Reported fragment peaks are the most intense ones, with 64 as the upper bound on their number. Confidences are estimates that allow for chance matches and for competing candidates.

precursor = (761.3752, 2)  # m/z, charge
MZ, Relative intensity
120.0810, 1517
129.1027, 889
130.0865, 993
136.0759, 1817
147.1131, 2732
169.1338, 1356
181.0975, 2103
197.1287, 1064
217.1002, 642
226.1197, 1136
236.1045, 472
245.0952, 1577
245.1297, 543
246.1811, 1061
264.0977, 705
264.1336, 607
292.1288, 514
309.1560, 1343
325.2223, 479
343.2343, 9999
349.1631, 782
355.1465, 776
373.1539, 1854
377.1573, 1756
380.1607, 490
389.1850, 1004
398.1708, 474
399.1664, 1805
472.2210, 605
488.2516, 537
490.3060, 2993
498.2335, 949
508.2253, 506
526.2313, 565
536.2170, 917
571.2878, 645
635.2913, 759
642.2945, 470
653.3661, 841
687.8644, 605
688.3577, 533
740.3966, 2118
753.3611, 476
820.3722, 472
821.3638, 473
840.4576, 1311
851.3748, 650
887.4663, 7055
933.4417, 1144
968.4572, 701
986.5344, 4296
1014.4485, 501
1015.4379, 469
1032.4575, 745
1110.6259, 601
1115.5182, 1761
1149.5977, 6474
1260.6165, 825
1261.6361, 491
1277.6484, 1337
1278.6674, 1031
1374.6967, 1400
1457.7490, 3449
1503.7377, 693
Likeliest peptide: M(+15.99)PQYVFSYFPVK
Estimated probability: 0.99
Mods: oxidation on M1
Molecular formula: C75H104N14O18S
Monoisotopic mass: 1520.7374 Da
Error: -1.0 ppm
Explained intensity: 78%
Backbone bonds with an ion: 11 of 11
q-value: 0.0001
Protein match: glutathione transferase (LOC113497263, A0A7E5VWQ0)
Protein's organism: Trichoplusia ni
Order taken from the database: none
Peaks accounted for:
F immonium: 120.08
y_1-H2O+: 129.10
y_1-NH3+: 130.09
Y immonium: 136.08
y_1+: 147.11
PV-CO internal: 169.13
b_2-CH4SO+: 181.10
PV internal: 197.13
a_2+: 217.10
PQ internal: 226.12
b_2+: 245.10
FP internal: 245.13
y_2+: 246.18
QY-CO internal: 264.13
QY internal: 292.13
b_3-CH4SO+: 309.16
y_3-H2O+: 325.22
y_3+: 343.23
b_3-H2O+: 355.15
b_3+: 373.15
FSY-H2O internal: 380.16
PQY internal: 389.19
FSY internal: 398.17
b_4-CH4SO+: 472.22
PQYV internal: 488.25
y_4+: 490.31
a_4+: 508.23
b_4+: 536.22
b_5-CH4SO+: 571.29
b_5+: 635.29
y_5+: 653.37
y_11++: 687.86
y_6+: 740.40
b_7-H2O+: 851.37
y_7+: 887.47
b_8-CH4SO+: 968.46
y_8+: 986.53
b_8+: 1032.46
b_9-CH4SO+: 1115.52
y_9+: 1149.60
y_10+: 1277.65
y_11+: 1374.70

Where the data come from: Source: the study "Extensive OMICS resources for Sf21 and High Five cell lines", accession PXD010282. The study covers Spodoptera frugiperda and Trichoplusia ni. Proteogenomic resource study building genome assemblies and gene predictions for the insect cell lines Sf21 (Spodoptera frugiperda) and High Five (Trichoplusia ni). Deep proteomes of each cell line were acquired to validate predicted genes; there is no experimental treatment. Digestion was done with trypsin. Fragment peaks have been charge-reduced to 1+ wherever their charge could be determined.